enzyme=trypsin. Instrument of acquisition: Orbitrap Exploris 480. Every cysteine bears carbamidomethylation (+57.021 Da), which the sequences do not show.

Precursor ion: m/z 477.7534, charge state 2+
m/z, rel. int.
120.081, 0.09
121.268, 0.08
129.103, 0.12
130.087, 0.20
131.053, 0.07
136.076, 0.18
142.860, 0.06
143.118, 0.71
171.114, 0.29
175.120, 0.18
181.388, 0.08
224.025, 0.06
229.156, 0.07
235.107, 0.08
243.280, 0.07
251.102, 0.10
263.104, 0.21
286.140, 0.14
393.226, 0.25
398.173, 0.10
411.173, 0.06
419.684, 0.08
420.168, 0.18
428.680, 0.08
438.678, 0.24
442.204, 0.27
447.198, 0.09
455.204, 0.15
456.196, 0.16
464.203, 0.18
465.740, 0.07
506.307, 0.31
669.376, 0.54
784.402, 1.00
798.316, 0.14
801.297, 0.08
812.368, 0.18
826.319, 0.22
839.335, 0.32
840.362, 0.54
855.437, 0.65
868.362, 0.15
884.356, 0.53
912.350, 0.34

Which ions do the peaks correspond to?
120.081	imm. F
136.076	imm. Y
143.118	a2+
171.114	b2+
175.120	y1+
286.140	b3+
393.226	y3+
506.307	y4+
669.376	y5+
784.402	y6+
855.437	y7+

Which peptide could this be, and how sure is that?
  VADYLFAR (confidence 99%)

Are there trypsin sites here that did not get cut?
It has none.